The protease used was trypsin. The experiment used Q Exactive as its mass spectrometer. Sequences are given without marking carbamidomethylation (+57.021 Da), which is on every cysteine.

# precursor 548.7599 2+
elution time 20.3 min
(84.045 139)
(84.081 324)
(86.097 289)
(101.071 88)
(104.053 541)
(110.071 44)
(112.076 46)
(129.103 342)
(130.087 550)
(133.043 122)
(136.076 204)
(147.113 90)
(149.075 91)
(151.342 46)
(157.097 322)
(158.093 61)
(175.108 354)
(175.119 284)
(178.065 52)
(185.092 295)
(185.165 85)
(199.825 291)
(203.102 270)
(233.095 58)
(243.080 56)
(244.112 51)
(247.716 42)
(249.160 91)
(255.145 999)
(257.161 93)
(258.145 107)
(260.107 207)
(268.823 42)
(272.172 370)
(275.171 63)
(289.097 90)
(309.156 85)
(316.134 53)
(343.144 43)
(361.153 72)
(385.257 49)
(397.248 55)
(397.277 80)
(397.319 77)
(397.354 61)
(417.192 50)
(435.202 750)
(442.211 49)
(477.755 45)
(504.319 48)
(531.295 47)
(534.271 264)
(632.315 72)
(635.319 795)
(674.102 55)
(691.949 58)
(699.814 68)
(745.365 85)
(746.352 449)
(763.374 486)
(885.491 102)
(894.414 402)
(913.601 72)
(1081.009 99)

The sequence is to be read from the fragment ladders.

The precursor at m/z 548.7599, charge 2+, has a neutral mass of 1095.505 Da.

y ions read from the C-terminal end; the starting point is water plus a proton (19.018):
y1 147.113: +128.095 = K
y2 275.171: +128.058 = Q
y3 435.202: +160.031 = C(+57.02)
y4 534.271: +99.069 = V
y5 635.319: +101.048 = T
y6 763.374: +128.055 = Q
y7 894.414: +131.040 = M
Spacing between the final y ion and MH+: 202.10 = possibly T + T

What the steps support is [gap 202.10]MQTVCQK; they leave the rest open.

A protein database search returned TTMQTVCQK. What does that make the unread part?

202.10: TT, 202.095 by calculation
Peptide mass: 1095.505 Da (calculated).

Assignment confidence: almost certain
Annotated peaks: {"84.045": "imm. Q-NH3", "84.081": "imm. K-NH3", "101.071": "imm. Q", "104.053": "imm. M", "129.103": "y1-H2O", "130.087": "y1-NH3", "133.043": "imm. C(cam)", "147.113": "y1", "175.108": "a2", "185.092": "b2-H2O", "203.102": "b2", "233.095": "TM internal", "257.161": "y2-H2O", "258.145": "y2-NH3", "260.107": "MQ internal", "275.171": "y2", "289.097": "CQ internal", "309.156": "y5-H2O++", "316.134": "b3-H2O", "343.144": "TMQ-H2O internal", "361.153": "TMQ internal", "417.192": "y3-H2O", "435.202": "y3", "534.271": "y4", "635.319": "y5", "745.365": "y6-H2O", "746.352": "y6-NH3", "763.374": "y6", "894.414": "y7"}